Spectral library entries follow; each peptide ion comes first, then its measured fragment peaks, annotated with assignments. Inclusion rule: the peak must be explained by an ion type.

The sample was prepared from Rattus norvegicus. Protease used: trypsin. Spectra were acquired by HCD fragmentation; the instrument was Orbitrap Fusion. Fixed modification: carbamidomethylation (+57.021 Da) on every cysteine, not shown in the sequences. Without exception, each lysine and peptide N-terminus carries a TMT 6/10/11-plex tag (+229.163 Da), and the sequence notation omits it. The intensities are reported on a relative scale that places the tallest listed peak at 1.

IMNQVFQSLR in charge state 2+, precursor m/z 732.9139
120.0806	0.15 (immonium F)
158.0922	0.11 (y1-NH3+)
175.1187	0.36 (y1+)
230.1700	1.00 (cleaved tag)
243.1088	0.06 (int(NQ))
271.1762	0.05 (y2-NH3+)
276.1341	0.07 (int(FQ))
288.2026	0.04 (y2+)
315.2593	0.27 (a1+)
343.2544	0.30 (b1+)
358.2088	0.07 (y3-NH3+)
374.1495	0.11 (int(MNQ))
375.2356	0.08 (y3+)
473.2177	0.05 (int(MNQV))
474.2952	0.16 (b2+)
503.2929	0.05 (y4+)
588.3383	0.19 (b3+)
650.3627	0.09 (y5+)
688.4013	0.12 (a4+)
716.3964	0.47 (b4+)
724.4008	0.09 (precursor-NH3++)
749.4304	0.06 (y6+)
787.4704	0.07 (a5+)
815.4647	0.26 (b5+)
877.4899	0.07 (y7+)
962.5322	0.18 (b6+)
974.5042	0.05 (y8-NH3+)
991.5306	0.14 (y8+)
1090.5908	0.08 (b7+)
1122.5717	0.41 (y9+)
Confidence: firm

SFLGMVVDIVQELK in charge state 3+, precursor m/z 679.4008
120.0807	0.02 (immonium F)
228.1342	0.06 (int(VQ))
230.1136	0.04 (int(QE-CO))
230.1700	0.26 (cleaved tag)
240.0975	0.05 (int(QE-H2O))
258.1081	0.06 (int(QE))
314.1711	0.07 (int(VVD))
317.2020	0.05 (b1+)
328.1862	0.03 (int(VDI))
364.7293	0.12 (y4-H2O++)
376.2763	0.53 (y1+)
436.2772	0.05 (a2+)
464.2718	0.13 (b2+)
489.3601	0.54 (y2+)
549.3633	0.03 (a3+)
577.3551	0.18 (b3+)
600.3927	0.06 (y3-H2O+)
618.4031	0.35 (y3+)
634.3768	0.65 (b4+)
728.4497	0.05 (y4-H2O+)
729.4353	0.16 (y4-NH3+)
737.4227	0.18 (a5+)
746.4615	0.33 (y4+)
765.4174	1.00 (b5+)
836.4901	0.07 (a6+)
845.5303	0.15 (y5+)
864.4855	0.43 (b6+)
958.6113	0.03 (y6+)
963.5543	0.09 (b7+)
1073.6440	0.03 (y7+)
1078.5804	0.77 (b8+)
1191.6648	0.05 (b9+)
1192.6694	0.05 (b9+ iso1)
Confidence: firm

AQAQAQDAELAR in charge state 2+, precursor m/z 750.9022
158.0921	0.18 (y1-NH3+)
175.1187	0.55 (y1+)
183.0761	0.08 (int(AE-H2O))
200.1026	0.12 (int(QA))
201.0866	0.08 (int(AE))
229.1292	0.12 (y2-NH3+)
230.1698	1.00 (cleaved tag)
244.0925	0.10 (int(QD))
246.1557	0.06 (y2+)
271.1396	0.07 (int(AQA))
273.2121	0.28 (a1+)
298.1031	0.08 (int(DAE-H2O))
301.2072	0.40 (b1+)
315.1292	0.12 (int(AQD))
316.1143	0.05 (int(DAE))
342.2133	0.14 (y3-NH3+)
359.2400	0.29 (y3+)
401.2709	0.17 (a2+)
429.2658	0.48 (b2+)
472.3074	0.11 (a3+)
488.2825	0.05 (y4+)
500.3031	0.31 (b3+)
559.3193	0.85 (y5+)
600.3666	0.08 (a4+)
628.3613	0.50 (b4+)
674.3466	0.09 (y6+)
699.3986	0.17 (b5+)
742.3862	0.05 (precursor-NH3++)
827.4565	0.16 (b6+)
873.4429	0.13 (y8+)
925.4559	0.07 (b7-NH3+)
942.4825	0.26 (b7+)
1001.4971	0.05 (y9+)
1013.5208	0.09 (b8+)
1072.5365	0.17 (y10+)
1142.5630	0.16 (b9+)
1200.6039	0.05 (y11+)
Confidence: firm

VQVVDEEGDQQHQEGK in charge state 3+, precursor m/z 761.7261
200.1390	0.08 (int(QV-CO))
215.1023	0.05 (int(VD))
217.0816	0.05 (int(DE-CO))
228.1339	0.06 (int(QV))
230.1698	1.00 (cleaved tag)
244.0924	0.04 (int(DQ))
245.0764	0.12 (int(DE))
266.1244	0.18 (int(QH))
301.1137	0.04 (int(GDQ))
301.2434	0.28 (a1+)
329.2384	0.48 (b1+)
336.6975	0.05 (y4-H2O++)
374.1196	0.05 (int(DEE))
376.2761	0.15 (y1+)
394.1832	0.04 (int(QQH))
414.2321	0.13 (y5++)
429.3020	0.07 (a2+)
433.2973	0.64 (y2+)
457.2972	0.83 (b2+)
528.3708	0.20 (a3+)
544.3298	0.13 (y3-H2O+)
556.3658	0.62 (b3+)
562.3399	0.63 (y3+)
627.4398	0.06 (a4+)
655.4342	0.38 (b4+)
672.3878	0.10 (y4-H2O+)
673.3724	0.26 (y4-NH3+)
690.3986	0.53 (y4+)
770.4611	0.60 (b5+)
827.4570	0.19 (y5+)
871.5077	0.05 (a6+)
899.5032	0.27 (b6+)
938.4896	0.04 (y6-NH3+)
1000.5512	0.04 (a7+)
1028.5460	0.17 (b7+)
1085.5677	0.06 (b8+)
1200.5938	0.28 (b9+)
1328.6532	0.08 (b10+)
1456.7102	0.04 (b11+)
Confidence: firm

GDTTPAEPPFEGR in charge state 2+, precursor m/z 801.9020
120.0805	0.06 (immonium F)
141.1019	0.03 (int(PA-CO))
158.0922	0.08 (y1-NH3+)
169.0971	0.05 (int(PA))
175.1187	0.16 (y1+)
215.1137	0.04 (y2-NH3+)
217.1334	0.14 (int(PF-CO))
230.1700	0.42 (cleaved tag)
232.1403	0.31 (y2+)
245.1283	0.11 (int(PF))
259.1965	0.06 (a1+)
277.1180	0.04 (int(FE))
287.1915	0.11 (b1+)
298.1398	0.08 (int(PAE))
342.1814	0.14 (int(PPF))
361.1831	0.03 (y3+)
374.1714	0.12 (int(PFE))
395.1922	0.03 (int(PAEP))
402.2189	0.43 (b2+)
431.1922	0.03 (int(PFEG))
471.2237	0.18 (int(EPPF))
475.2716	0.09 (a3+)
503.2668	0.23 (b3+)
528.2452	0.05 (int(PPFEG))
576.3195	0.17 (a4+)
586.3045	0.10 (b4-H2O+)
588.2780	0.08 (y5-NH3+)
604.3144	0.38 (b4+)
605.3040	0.09 (y5+)
684.3463	0.05 (y6-H2O+)
685.3304	0.28 (y6-NH3+)
702.3569	1.00 (y6+)
744.4097	0.11 (a6+)
772.4043	0.22 (b6+)
873.4520	0.16 (a7+)
901.4465	0.29 (b7+)
999.4888	0.20 (y9+)
1100.5358	0.04 (y10+)
1201.5828	0.14 (y11+)
Confidence: firm

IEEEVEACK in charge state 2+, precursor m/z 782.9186
201.1239	0.02 (int(EV-CO))
229.1189	0.02 (int(EV))
230.1707	1.00 (cleaved tag)
241.0826	0.03 (int(EE-H2O))
259.0931	0.05 (int(EE))
300.1561	0.01 (int(VEA))
315.2604	0.20 (a1+)
340.1509	0.02 (int(EEV-H2O))
343.2556	0.18 (b1+)
358.1615	0.01 (int(EEV))
370.1260	0.03 (int(EEE-H2O))
376.2775	0.13 (y1+)
388.1366	0.03 (int(EEE))
444.3039	0.07 (a2+)
472.2987	0.22 (b2+)
536.3085	0.13 (y2+)
573.3470	0.10 (a3+)
601.3421	0.19 (b3+)
607.3460	0.15 (y3+)
702.3897	0.16 (a4+)
718.3782	0.03 (y4-H2O+)
730.3848	0.34 (b4+)
736.3890	0.10 (y4+)
801.4592	0.06 (a5+)
829.4526	0.11 (b5+)
835.4578	0.06 (y5+)
930.5009	0.04 (a6+)
958.4963	0.16 (b6+)
964.5009	0.03 (y6+)
1029.5327	0.05 (b7+)
1093.5425	0.03 (y7+)
1161.5693	0.01 (a8+)
1189.5660	0.02 (b8+)
1204.5781	0.02 (y8-H2O+)
1222.5858	0.04 (y8+)
Confidence: firm